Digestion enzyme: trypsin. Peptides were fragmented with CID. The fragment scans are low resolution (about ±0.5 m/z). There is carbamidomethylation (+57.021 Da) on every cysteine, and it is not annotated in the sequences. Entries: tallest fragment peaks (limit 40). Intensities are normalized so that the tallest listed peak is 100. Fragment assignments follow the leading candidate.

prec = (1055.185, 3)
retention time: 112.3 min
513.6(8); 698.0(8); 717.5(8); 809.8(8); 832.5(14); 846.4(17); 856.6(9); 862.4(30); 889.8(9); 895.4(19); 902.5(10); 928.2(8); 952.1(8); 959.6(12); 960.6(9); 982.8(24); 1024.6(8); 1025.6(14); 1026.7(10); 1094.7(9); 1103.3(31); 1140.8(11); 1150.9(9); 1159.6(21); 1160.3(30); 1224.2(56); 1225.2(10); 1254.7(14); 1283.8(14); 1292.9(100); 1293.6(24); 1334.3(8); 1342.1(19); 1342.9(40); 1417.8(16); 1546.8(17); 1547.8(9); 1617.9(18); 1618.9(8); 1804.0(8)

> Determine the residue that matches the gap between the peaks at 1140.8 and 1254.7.
The gap amounts to 113.9; the matching residue is asparagine (N) at residue mass 114.0.

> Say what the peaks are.
513.6 -> y8²⁺ | 717.5 -> b6 | 832.5 -> y6 | 846.4 -> b7 | 862.4 -> y22³⁺ | 895.4 -> y23³⁺ | 902.5 -> y15²⁺ | 928.2 -> y24³⁺ | 952.1 -> y16²⁺ | 959.6 -> b8 | 960.6 -> b8 iso1 | 982.8 -> y25³⁺ | 1025.6 -> y8 | 1026.7 -> y8 iso1 | 1103.3 -> y19²⁺ | 1140.8 -> y9 | 1159.6 -> y20²⁺ | 1224.2 -> y21²⁺ | 1254.7 -> y10 | 1283.8 -> y22-H2O²⁺ | 1292.9 -> y22²⁺ | 1342.1 -> y23²⁺ | 1417.8 -> y11 | 1546.8 -> b14 or y12 | 1617.9 -> b15 or y13 | 1804.0 -> y15

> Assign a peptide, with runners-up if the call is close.
FAYVVHELSNTVSVAEYNDGK(+8)FEELER(+10)
Certainty: 99%

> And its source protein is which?
Uncharacterized protein SAV1921 (SAV1921, Q99SW6), residues 203 to 229.

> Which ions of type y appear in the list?
y6, y8, y9, y10, y11, y15, y16, y19, y20, y21, y22, y23, y24 and y25.